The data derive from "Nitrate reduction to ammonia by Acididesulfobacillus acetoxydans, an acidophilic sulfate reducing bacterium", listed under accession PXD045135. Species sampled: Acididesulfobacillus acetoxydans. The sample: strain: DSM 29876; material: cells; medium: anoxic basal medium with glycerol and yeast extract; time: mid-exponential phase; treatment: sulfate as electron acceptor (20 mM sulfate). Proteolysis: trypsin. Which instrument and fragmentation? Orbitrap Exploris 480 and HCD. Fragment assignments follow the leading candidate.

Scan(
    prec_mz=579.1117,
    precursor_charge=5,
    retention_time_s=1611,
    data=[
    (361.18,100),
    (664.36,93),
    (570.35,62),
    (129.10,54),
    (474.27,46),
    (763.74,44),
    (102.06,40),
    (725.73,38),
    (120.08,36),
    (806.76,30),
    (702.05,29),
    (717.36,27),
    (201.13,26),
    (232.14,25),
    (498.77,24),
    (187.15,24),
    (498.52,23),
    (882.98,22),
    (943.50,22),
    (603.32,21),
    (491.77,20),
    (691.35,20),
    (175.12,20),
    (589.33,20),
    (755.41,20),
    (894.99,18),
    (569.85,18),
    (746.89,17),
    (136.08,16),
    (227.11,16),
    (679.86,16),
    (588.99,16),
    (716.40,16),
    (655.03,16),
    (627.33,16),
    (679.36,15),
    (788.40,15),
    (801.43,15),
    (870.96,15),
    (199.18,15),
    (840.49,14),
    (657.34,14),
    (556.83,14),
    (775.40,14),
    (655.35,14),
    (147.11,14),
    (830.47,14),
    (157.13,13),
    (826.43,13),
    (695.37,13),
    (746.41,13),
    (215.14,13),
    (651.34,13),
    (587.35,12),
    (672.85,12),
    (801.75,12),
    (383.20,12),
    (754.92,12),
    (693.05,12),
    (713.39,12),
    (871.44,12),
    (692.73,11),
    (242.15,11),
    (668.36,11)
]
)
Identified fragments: {"102.06": "imm. E", "120.08": "imm. F", "175.12": "y_1", "227.11": "PE internal", "232.14": "y_2", "361.18": "y_3", "474.27": "y_4", "588.99": "b_15+++", "589.33": "b_15+++ M+1", "603.32": "y_5", "664.36": "b_17+++", "702.05": "b_18+++", "717.36": "y_6", "725.73": "b_19+++", "763.74": "b_20+++", "788.40": "y_7", "806.76": "b_21+++", "882.98": "b_15++"}
Sequence: LGQGKENVKEFLRQHPEIANEIEGR (90%)
Formula: C125H203N39O40
Mass error: +5.9 ppm
Share of listed intensity explained: 45%
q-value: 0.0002
Protein match: Protein RecA (recA, A0A8S0WQA3)
Measured neutral mass: 2890.522 Da